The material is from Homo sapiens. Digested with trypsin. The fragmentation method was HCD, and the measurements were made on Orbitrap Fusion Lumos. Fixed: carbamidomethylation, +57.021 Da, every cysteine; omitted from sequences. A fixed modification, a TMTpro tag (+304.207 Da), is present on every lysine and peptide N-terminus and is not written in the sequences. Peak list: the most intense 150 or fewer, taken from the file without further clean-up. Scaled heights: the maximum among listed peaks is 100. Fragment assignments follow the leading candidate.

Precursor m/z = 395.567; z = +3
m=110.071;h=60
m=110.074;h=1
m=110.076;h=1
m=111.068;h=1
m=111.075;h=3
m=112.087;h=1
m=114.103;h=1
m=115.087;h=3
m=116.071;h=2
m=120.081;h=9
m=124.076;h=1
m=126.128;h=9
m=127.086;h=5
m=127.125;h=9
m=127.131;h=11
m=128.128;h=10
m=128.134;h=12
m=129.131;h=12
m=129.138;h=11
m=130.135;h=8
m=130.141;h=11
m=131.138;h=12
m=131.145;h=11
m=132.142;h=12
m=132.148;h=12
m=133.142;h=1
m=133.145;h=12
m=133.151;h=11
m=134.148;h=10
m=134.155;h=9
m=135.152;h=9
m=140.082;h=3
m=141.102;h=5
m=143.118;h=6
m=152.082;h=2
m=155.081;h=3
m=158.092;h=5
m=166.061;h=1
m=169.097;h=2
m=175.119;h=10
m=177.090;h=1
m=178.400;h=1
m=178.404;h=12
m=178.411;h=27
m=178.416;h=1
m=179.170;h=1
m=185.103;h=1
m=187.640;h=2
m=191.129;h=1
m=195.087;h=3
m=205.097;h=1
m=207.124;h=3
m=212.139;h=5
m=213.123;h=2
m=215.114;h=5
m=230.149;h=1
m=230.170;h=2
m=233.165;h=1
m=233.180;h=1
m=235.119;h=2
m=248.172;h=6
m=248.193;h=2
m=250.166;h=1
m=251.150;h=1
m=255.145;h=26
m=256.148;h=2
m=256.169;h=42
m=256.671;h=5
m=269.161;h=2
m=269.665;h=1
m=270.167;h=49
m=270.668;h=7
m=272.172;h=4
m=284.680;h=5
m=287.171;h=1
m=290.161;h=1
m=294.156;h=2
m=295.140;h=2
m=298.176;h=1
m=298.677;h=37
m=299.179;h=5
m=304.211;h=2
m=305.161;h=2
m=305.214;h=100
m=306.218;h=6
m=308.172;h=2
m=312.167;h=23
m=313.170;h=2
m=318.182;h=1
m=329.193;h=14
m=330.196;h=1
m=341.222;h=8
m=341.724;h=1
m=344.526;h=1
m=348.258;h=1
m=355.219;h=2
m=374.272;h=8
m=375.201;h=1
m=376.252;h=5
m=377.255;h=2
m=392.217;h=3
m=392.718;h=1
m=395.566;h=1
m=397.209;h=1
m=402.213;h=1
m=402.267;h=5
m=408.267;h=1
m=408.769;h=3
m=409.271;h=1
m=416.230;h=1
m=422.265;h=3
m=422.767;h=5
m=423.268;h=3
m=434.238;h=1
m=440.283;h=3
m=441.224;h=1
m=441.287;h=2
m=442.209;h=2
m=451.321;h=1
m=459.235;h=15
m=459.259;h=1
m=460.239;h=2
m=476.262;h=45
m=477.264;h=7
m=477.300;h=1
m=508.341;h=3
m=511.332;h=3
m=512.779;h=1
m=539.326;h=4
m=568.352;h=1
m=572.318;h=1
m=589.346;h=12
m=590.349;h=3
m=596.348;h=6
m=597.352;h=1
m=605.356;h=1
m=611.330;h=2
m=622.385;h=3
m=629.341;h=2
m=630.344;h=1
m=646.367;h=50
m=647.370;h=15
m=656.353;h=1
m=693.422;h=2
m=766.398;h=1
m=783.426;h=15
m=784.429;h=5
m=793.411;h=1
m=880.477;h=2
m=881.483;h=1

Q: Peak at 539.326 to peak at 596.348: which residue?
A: The gap amounts to 57.022; the matching residue is glycine (G) at residue mass 57.021.

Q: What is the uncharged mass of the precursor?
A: A neutral mass of 1183.679 Da follows from (m/z − 1.00728) × 3.

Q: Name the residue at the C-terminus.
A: It is arginine (R).

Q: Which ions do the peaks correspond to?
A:
m/z 305.214: intact tag
m/z 110.071: imm H
m/z 646.367: y_6
m/z 270.167: b_2++
m/z 476.262: y_4
m/z 298.677: b_3++
m/z 255.145: y_2-NH3
m/z 312.167: y_3-NH3
m/z 459.235: y_4-NH3
m/z 783.426: y_7
m/z 647.370: y_6 13C
m/z 329.193: y_3
m/z 129.131: reporter ion
m/z 133.145: reporter ion
m/z 128.134: reporter ion
m/z 131.138: reporter ion
m/z 132.142: reporter ion
m/z 132.148: reporter ion
m/z 589.346: y_5
m/z 127.131: reporter ion
m/z 131.145: reporter ion
m/z 129.138: reporter ion
m/z 130.141: reporter ion
m/z 133.151: reporter ion
m/z 175.119: y_1
m/z 128.128: reporter ion
m/z 134.148: reporter ion
m/z 134.155: reporter ion
m/z 135.152: reporter ion
m/z 126.128: reporter ion
m/z 127.125: reporter ion
m/z 120.081: imm F
m/z 374.272: a_1
m/z 130.135: reporter ion
m/z 477.264: y_4 13C
m/z 270.668: b_2++ 13C
m/z 596.348: b_3
m/z 306.218: intact tag 13C
m/z 299.179: b_3++ 13C
m/z 127.086: GP-CO internal
m/z 402.267: b_1
m/z 158.092: y_1-NH3
m/z 784.429: y_7 13C
m/z 539.326: b_2
m/z 272.172: y_2
m/z 590.349: y_5 13C
m/z 511.332: a_2
m/z 392.217: y_7++
m/z 155.081: GP internal
m/z 195.087: HG internal
m/z 355.219: b_4++
m/z 313.170: y_3-NH3 13C
m/z 308.172: HGI internal
m/z 629.341: y_6-NH3
m/z 256.148: y_2-NH3 13C
m/z 460.239: y_4-NH3 13C
m/z 330.196: y_3 13C
m/z 395.566: precursor+++
m/z 112.087: imm R-NH3
m/z 205.097: FG internal
m/z 572.318: y_5-NH3
m/z 766.398: y_7-NH3
m/z 392.718: y_7++ 13C
m/z 568.352: a_3
m/z 375.201: GIFG internal
m/z 318.182: GIF internal
m/z 597.352: b_3 13C
m/z 133.142: reporter ion
m/z 630.344: y_6-NH3 13C

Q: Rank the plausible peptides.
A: PHGIFGPR, high

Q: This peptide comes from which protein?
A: Sterol-4-alpha-carboxylate 3-dehydrogenase, decarboxylating (NSDHL, Q15738), residues 200 to 207.